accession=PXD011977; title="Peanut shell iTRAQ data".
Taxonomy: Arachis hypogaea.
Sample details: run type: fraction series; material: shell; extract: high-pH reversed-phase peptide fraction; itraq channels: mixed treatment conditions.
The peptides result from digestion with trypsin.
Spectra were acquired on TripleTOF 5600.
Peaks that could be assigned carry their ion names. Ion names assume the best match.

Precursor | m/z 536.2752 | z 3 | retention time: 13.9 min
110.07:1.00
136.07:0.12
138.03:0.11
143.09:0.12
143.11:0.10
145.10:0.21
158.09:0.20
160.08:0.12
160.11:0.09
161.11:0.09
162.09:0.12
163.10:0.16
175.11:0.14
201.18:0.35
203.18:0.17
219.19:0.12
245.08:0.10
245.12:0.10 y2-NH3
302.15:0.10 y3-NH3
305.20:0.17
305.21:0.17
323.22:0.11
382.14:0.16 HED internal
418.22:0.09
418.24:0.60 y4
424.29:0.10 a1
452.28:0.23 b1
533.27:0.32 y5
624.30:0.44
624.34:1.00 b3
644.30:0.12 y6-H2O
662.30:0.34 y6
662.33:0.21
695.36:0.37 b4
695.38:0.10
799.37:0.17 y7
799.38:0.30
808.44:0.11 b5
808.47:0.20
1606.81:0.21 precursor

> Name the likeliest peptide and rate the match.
{"[iTRAQ8plex]-FGDAIHEDVGSR": 0.99}

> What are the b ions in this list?
b1, b3, b4 and b5.

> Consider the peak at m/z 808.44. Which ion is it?
The peak at m/z 808.44 is the ion b5, which here means the first 5 residues (FGDAI), charge 1+.

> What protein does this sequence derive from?
Eukaryotic translation initiation factor 3 subunit G (Ahy_A05g025397, A0A445D8K7), residues 79 to 90.

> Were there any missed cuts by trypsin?
None.